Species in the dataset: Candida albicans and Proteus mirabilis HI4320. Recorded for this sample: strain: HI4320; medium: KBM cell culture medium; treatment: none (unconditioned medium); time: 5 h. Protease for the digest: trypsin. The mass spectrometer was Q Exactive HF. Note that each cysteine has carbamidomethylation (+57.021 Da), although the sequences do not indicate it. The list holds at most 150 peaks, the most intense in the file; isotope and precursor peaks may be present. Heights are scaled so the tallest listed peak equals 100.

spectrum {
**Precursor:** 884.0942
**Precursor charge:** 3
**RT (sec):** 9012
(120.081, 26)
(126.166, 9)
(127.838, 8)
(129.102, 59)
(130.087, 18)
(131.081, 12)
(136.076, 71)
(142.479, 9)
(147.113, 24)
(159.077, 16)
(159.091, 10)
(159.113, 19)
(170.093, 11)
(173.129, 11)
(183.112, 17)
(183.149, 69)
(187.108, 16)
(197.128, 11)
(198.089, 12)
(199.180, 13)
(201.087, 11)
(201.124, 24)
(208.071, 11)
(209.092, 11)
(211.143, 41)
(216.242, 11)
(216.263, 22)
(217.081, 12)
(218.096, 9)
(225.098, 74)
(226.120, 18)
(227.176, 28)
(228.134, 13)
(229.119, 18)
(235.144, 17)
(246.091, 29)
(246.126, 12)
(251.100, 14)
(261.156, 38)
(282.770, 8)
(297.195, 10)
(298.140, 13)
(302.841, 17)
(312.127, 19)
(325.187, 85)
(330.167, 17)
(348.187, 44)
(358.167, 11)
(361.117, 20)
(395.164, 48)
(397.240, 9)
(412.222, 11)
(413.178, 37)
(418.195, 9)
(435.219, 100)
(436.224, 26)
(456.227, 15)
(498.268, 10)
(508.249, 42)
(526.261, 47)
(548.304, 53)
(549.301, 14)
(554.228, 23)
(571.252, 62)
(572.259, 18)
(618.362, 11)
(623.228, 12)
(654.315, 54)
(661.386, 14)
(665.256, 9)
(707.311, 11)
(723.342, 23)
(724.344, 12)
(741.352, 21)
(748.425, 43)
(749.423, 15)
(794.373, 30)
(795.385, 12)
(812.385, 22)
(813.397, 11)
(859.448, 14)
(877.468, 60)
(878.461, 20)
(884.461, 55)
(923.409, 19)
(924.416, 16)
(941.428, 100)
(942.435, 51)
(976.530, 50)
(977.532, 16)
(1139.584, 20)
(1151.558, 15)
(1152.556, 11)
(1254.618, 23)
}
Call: SHSTIQSAEPLNMDYVESLLSSNK [99%]
Chemical formula: C112H180N30O42S
Precursor error: +0.6 ppm
Cleavages seen: 20 of 23
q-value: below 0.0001
Species: Proteus mirabilis
Measured neutral mass: 2649.261 Da
Residues whose order the peaks leave open: S1-H2, P10-L11, N12-M13
Peak assignments: y1-H2O at 129.102, y1-NH3 at 130.087, y2++ at 131.081, imm. Y at 136.076, y1 at 147.113, int(SA) at 159.077, int(SL-CO) at 173.129, int(SL-H2O) at 183.112, int(PL-CO) at 183.149, b4-H2O++ at 198.089, int(LL-CO) at 199.180, int(AE) at 201.087, int(SL) at 201.124, int(PL) at 211.143, int(ES) at 217.081, int(NM-CO) at 218.096, b2 at 225.098, int(LL) at 227.176, int(LN) at 228.134, int(VE) at 229.119, int(NM) at 246.091, y2 at 261.156, int(AEP) at 298.140, b3 at 312.127, int(PLN) at 325.187, int(ESL) at 330.167, y3 at 348.187, int(NMD) at 361.117, b4-H2O at 395.164, b4 at 413.178, y4-NH3 at 418.195, y4 at 435.219, y4 M+1 at 436.224, int(PLNM) at 456.227, a5 at 498.268, b5-H2O at 508.249, b5 at 526.261, y5 at 548.304, int(PLNMD) at 571.252, int(PLNMD) M+1 at 572.259, b6 at 654.315, y6 at 661.386, b7-H2O at 723.342, b7-H2O M+1 at 724.344, b7 at 741.352, y7 at 748.425, y7 M+1 at 749.423, b8-H2O at 794.373, b8 at 812.385, y8-H2O at 859.448, y8 at 877.468, b9-H2O at 923.409, b9-H2O M+1 at 924.416, b9 at 941.428, b9 M+1 at 942.435, y9 at 976.530, y9 M+1 at 977.532, y10 at 1139.584, b11 at 1151.558, b11 M+1 at 1152.556, y11 at 1254.618